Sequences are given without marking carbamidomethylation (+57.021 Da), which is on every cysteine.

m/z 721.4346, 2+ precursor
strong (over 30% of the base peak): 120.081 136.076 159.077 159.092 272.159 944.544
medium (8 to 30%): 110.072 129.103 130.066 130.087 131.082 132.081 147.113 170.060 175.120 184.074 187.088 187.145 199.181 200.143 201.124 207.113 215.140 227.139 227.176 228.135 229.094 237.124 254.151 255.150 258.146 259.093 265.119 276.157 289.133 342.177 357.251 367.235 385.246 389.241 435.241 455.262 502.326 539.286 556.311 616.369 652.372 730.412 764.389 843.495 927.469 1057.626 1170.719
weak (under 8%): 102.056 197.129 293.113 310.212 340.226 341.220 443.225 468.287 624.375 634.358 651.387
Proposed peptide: SAILLTLNNLLEK
Probability correct: 99%
Modifications: none; Elemental formula: C65H116N16O20; Calculated mass: 1440.8552 Da; Intensity explained: 60%; From protein: eIF-2-alpha kinase activator GCN1 (NCU05803, Q7S5P0); Location: 2317-2329; Precursor neutral mass: 1440.855 Da
Peak labels: b(3) at 272.159, y(8) at 944.544, b(2) at 159.077, internal IL-CO at 199.181, y(1)-H2O at 129.103, internal IL at 227.176, y(6) at 730.412, y(9) at 1057.626, b(4) at 385.246, internal LNN at 342.177, b(3)-H2O at 254.151, y(1) at 147.113, y(7) at 843.495, y(3) at 389.241, a(2) at 131.082, internal LT at 215.140, internal NN at 229.094, b(4)-H2O at 367.235, y(1)-NH3 at 130.087, internal LN at 228.135, y(2)-H2O at 258.146, y(10) at 1170.719, y(4) at 502.326, y(2) at 276.157, internal LNNL at 455.262, internal LT-CO at 187.145, y(5) at 616.369, a(4) at 357.251, internal NLL at 341.220, internal TLNN at 443.225, internal LT-H2O at 197.129, imm E at 102.056

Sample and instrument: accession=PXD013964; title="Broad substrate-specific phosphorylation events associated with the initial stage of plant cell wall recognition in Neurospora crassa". Taxonomy: Neurospora crassa. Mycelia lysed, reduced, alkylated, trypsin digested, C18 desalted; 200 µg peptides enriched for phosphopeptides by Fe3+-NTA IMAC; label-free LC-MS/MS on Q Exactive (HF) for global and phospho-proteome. Sample conditions: strain: FGSC 2489; genotype: wild type; medium: Vogel's salts, pre-grown on 2% sucrose; treatment: cellobiose; dose: 0.5%; time: 2 minute. Digestion of the proteins employed trypsin.